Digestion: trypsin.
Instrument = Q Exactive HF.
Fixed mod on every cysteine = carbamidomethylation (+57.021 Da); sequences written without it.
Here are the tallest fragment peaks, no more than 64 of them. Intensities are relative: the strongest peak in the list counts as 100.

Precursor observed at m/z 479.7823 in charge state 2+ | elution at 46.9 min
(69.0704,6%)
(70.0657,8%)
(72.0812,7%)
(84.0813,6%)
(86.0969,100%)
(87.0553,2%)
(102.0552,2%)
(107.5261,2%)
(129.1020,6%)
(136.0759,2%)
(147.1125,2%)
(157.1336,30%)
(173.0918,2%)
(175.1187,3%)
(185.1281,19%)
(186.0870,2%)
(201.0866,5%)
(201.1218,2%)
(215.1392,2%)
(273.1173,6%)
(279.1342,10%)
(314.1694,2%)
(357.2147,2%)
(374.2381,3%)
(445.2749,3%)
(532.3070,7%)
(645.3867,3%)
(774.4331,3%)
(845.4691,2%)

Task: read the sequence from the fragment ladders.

For the precursor at m/z 479.7823 in charge state 2+, the neutral mass is 957.550 Da.

Beginning at water plus a proton (19.018), read the y ions from the C-terminus:
y1 147.1125: +128.0947 = K
y3 374.2381: +227.1256 = possibly A + R, or L/I + N, or Q + V
y4 445.2749: +71.0368 = A
y5 532.3070: +87.0321 = S
y6 645.3867: +113.0797 = L/I
y7 774.4331: +129.0464 = E
y8 845.4691: +71.0360 = A
The gap from the last y ion to the whole peptide (MH+) is 113.09, which corresponds to L/I

b ions, from the N-terminus, starting at a proton (1.007):
b2 185.1281: +184.1208 = possibly A + L/I
b3 314.1694: +129.0413 = E

From these steps alone: LAELSA[gap 227.1256]K. Leu and Ile weigh the same, so both are written L.

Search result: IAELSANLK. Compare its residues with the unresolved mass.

Gap 227.1256 -> NL (227.127)
The whole peptide comes to 957.549 Da, against 957.550 measured.

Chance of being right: 99%
Ion assignments:
84.0813  immonium K-NH3
86.0969  immonium L/I
87.0553  immonium N
102.0552  immonium E
129.1020  y1-H2O
147.1125  y1
157.1336  a2
173.0918  internal AE-CO
185.1281  b2
186.0870  internal AN
201.0866  internal AE
201.1218  internal LS
273.1173  internal SAN
314.1694  b3
357.2147  y3-NH3
374.2381  y3
445.2749  y4
532.3070  y5
645.3867  y6
774.4331  y7
845.4691  y8